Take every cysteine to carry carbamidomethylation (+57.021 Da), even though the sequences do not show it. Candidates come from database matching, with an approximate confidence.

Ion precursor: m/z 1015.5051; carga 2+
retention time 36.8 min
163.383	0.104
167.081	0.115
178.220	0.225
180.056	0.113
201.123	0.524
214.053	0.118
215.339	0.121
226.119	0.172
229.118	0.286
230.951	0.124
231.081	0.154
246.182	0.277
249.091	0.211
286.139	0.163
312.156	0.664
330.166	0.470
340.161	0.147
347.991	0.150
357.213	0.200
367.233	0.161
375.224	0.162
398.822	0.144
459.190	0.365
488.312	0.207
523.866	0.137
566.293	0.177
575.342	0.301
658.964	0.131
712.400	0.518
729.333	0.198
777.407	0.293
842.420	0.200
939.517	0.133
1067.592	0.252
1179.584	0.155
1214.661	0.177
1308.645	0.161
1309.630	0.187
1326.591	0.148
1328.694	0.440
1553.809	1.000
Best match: DITM[Oxidation]PQNFNQIHSIEVK (confidence 0.99)
Modified residues: oxidation on M4 | Monoisotopic mass: 2028.9939 Da | Intensity explained: 72% | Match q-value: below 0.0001 | Protein match: Uncharacterized protein (Fjoh_2067, A5FI73) | Protein positions: 1094-1110 | Taxon: Flavobacterium johnsoniae | Measured neutral mass: 2028.996 Da | Order taken from the database: D1-I2, P5-Q6, N9-I11, V16-K17
Ion assignments:
a2: 201.123
int. PQ: 226.119
b2: 229.118
int. TM[Oxidation]-H2O: 231.081
y2: 246.182
int. TM[Oxidation]: 249.091
b3-H2O: 312.156
b3: 330.166
int. PQN: 340.161
y3-H2O: 357.213
y3: 375.224
b4-H2O: 459.190
y4: 488.312
y5: 575.342
y6: 712.400
int. PQNFNQ: 729.333
y13^2+: 777.407
y14-NH3^2+: 842.420
y9: 1067.592
y10: 1214.661
y11: 1328.694
y13: 1553.809

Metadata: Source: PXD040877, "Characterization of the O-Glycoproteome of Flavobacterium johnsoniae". The sample was obtained from Flavobacterium johnsoniae UW101. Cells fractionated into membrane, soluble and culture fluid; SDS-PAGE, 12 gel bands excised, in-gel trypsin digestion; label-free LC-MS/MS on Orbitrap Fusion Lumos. Recorded for this sample: strain: UW101; extract: SDS-PAGE gel bands, trypsin digest. Protease: trypsin. MS used: Orbitrap Fusion Lumos.